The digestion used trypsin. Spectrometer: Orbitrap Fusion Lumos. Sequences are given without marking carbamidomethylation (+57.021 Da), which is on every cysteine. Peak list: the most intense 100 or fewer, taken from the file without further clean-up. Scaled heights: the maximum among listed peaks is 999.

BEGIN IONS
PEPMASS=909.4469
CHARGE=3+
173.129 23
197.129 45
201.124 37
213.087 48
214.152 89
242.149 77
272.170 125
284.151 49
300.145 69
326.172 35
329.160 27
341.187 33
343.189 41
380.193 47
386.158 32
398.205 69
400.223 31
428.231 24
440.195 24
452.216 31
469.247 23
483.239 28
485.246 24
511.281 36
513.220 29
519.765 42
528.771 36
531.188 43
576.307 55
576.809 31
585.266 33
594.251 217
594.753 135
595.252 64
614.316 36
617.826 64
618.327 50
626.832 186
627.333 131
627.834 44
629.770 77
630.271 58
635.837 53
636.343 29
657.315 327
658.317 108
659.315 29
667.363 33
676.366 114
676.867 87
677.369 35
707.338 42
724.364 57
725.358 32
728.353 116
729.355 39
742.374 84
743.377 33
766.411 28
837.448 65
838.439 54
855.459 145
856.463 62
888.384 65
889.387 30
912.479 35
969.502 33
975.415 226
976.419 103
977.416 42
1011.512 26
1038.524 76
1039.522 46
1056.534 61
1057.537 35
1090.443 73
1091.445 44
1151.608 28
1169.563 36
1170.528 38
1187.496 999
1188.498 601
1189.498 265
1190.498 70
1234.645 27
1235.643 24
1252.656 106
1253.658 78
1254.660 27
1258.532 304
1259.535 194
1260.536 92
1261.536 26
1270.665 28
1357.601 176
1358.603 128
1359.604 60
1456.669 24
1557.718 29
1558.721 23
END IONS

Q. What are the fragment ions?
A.
272.170 → y2 +PR
657.315 → y5 +PCQ
329.160 → y5^2
728.353 → y6 +A
888.384 → y7 +C
975.415 → y8 +S
1090.443 → y9 +D
1187.496 → y10 +P
594.251 → y10^2
1258.532 → y11 +A
629.770 → y11^2
1357.601 → y12 +V
1456.669 → y13 +V
1557.718 → y14 +T
242.149 → b2 +QI
742.374 → b8
855.459 → b9 +I
912.479 → b10 +G
969.502 → b11 +G
1056.534 → b12 +S
1270.665 → b14 +IT
326.172 → b3-17
724.364 → b8-18
837.448 → b9-18
838.439 → b9-17
1038.524 → b12-18
1151.608 → b13-18
1252.656 → b14-18
173.129 → internal SI-28
201.124 → internal SI
213.087 → internal PD
531.188 → internal PDSCA
594.753 → y10^2 isotope
595.252 → y10^2 2nd isotope
630.271 → y11^2 isotope
658.317 → y5 isotope
659.315 → y5 2nd isotope
729.355 → y6 isotope
743.377 → b8 isotope
856.463 → b9 isotope
889.387 → y7 isotope
976.419 → y8 isotope
977.416 → y8 2nd isotope
1039.522 → b12-18 isotope
1057.537 → b12 isotope
1091.445 → y9 isotope
1188.498 → y10 isotope
1189.498 → y10 2nd isotope
1190.498 → y10 3rd isotope
1253.658 → b14-18 isotope
1254.660 → b14-18 2nd isotope
1259.535 → y11 isotope
1260.536 → y11 2nd isotope
1261.536 → y11 3rd isotope
1358.603 → y12 isotope
1359.604 → y12 2nd isotope
1558.721 → y14 isotope

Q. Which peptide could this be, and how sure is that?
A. QITSGPSAIGGSITVVAPDSCAPCQPR
ID confidence: 0.99
Alternative assignments: nothing close

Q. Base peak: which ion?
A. Peak m/z 1187.496 -> y10: the last 10 residues (PDSCAPCQPR), charge 1+.

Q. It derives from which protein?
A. Keratin, type II cuticular Hb5 (KRT85, P78386), residues 466 to 492.

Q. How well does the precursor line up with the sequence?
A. The mass error is +0.9 ppm, as the calculated m/z is 909.4461.